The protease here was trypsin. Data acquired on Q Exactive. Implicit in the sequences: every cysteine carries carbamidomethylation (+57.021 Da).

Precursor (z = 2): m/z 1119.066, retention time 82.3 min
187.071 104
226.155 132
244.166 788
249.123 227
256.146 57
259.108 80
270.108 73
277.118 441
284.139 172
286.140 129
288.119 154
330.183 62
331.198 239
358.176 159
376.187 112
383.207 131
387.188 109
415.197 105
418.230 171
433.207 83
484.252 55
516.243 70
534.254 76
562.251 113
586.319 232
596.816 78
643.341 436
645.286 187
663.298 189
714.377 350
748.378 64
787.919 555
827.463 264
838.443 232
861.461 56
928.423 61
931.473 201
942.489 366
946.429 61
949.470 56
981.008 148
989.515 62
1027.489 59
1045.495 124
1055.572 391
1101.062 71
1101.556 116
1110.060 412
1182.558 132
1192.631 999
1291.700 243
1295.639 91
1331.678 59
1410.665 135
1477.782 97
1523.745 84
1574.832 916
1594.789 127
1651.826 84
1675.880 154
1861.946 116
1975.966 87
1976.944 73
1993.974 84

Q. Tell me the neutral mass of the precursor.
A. 2236.117 Da, obtained as 2 × (m/z − 1.00728).

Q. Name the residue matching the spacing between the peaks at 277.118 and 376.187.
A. Taking the difference yields 99.069, in agreement with valine (V), residue mass 99.068.

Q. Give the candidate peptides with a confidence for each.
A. EFVGETPWVHLDIAGPASSPK 99%

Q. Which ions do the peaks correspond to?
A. 187.071 = int GE, 226.155 = y2-H2O, 244.166 = y2, 249.123 = a2, 256.146 = int PW-CO, 259.108 = b2-H2O, 270.108 = int GET-H2O, 277.118 = b2, 284.139 = int PW, 286.140 = int VGE, 288.119 = int GET, 331.198 = y3, 358.176 = b3-H2O, 376.187 = b3, 383.207 = int PWV, 387.188 = int VGET, 415.197 = b4-H2O, 418.230 = y4, 433.207 = b4, 484.252 = int TPWV, 534.254 = a5, 562.251 = b5, 586.319 = y6, 596.816 = y12^2, 643.341 = y7, 645.286 = b6-H2O, 663.298 = b6, 714.377 = y8, 748.378 = int PWVHLD, 787.919 = y15^2, 827.463 = y9, 838.443 = y16^2, 928.423 = b8-H2O, 931.473 = y18^2, 942.489 = y10, 946.429 = b8, 981.008 = y19^2, 1027.489 = b9-H2O, 1045.495 = b9, 1055.572 = y11, 1110.060 = parent-H2O^2, 1182.558 = b10, 1192.631 = y12, 1291.700 = y13, 1295.639 = b11, 1410.665 = b12, 1477.782 = y14, 1523.745 = b13, 1574.832 = y15, 1594.789 = b14, 1675.880 = y16, 1861.946 = y18, 1975.966 = b19-H2O, 1993.974 = b19

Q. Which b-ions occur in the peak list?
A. b2, b3, b4, b5, b6, b8, b9, b10, b11, b12, b13, b14 and b19.

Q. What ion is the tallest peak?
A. m/z 1192.631 is y12: the last 12 residues (HLDIAGPASSPK), charge 1+.

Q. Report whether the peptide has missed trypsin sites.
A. No missed cleavages.